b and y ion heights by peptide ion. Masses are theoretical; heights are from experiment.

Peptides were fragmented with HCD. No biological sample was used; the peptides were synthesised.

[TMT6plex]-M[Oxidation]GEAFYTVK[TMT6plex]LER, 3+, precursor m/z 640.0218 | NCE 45
175.12	999	y1
304.16	90	y2
387.76	30	y4^2
417.25	110	y3
434.23	30	b2
437.29	130	y5^2
487.81	50	y6^2
563.27	90	b3
569.35	70	y7^2
634.31	120	b4
642.88	70	y8^2
678.40	100	y9^2
742.92	20	y10^2
771.43	130	y11^2
774.50	110	y4
781.38	50	b5
873.57	90	y5
944.44	10	b6
974.62	190	y6
1137.68	170	y7
1284.75	100	y8
1355.79	60	y9
1484.83	10	y10
1541.85	100	y11

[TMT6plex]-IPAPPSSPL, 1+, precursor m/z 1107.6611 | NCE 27
343.25	230	b1
440.31	30	b2
500.27	20	y5
511.34	370	b3
597.32	999	y6
608.40	40	b4
668.36	20	y7
765.41	679	y8
792.48	50	b6
879.51	230	b7

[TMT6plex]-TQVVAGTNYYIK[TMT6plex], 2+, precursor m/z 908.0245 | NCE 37
331.22	330	b1
376.28	999	y1
459.28	819	b2
489.36	360	y2
558.34	709	b3
652.42	260	y3
657.41	539	b4
728.45	300	b5
785.47	130	b6
815.49	130	y4
886.52	150	b7
929.53	90	y5
1000.56	220	b8
1030.58	60	y6
1087.60	210	y7
1158.64	260	y8
1163.63	130	b9
1257.70	150	y9
1326.69	100	b10
1356.77	50	y10
1439.77	50	b11
1484.83	40	y11

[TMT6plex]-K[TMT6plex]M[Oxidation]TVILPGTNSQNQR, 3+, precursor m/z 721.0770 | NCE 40
175.12	140	y1
294.22	50	b1^2
303.18	30	y2
367.74	20	b2^2
417.22	40	y3
418.26	180	b3^2
467.79	280	b4^2
501.24	90	y9^2
524.34	190	b5^2
545.28	30	y4
580.88	70	b6^2
587.43	50	b1
632.31	80	y5
746.35	70	y6
835.51	10	b3
847.40	70	y7
904.42	230	y8
934.58	50	b4
1001.48	999	y9
1047.66	20	b5
1114.56	190	y10
1160.75	20	b6
1227.64	110	y11
1326.71	100	y12
1427.76	30	y13

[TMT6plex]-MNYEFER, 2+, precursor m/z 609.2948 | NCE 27
175.12	999	y1
304.16	30	y2
361.21	170	b1
451.23	340	y3
475.25	90	b2
580.27	30	y4
638.32	90	b3
743.34	30	y5
767.36	340	b4
857.38	70	y6
914.43	110	b5
1043.47	240	b6

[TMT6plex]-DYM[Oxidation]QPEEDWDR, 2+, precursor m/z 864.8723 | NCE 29
175.12	839	y1
290.15	40	y2
345.20	490	b1
476.23	999	y3
508.26	230	b2
655.30	110	b3
720.29	140	y5
783.35	180	b4
849.34	20	y6
946.39	310	y7
1009.45	40	b6
1138.49	30	b7
1221.48	30	y9
1253.52	140	b8
1384.55	30	y10
1554.63	50	b10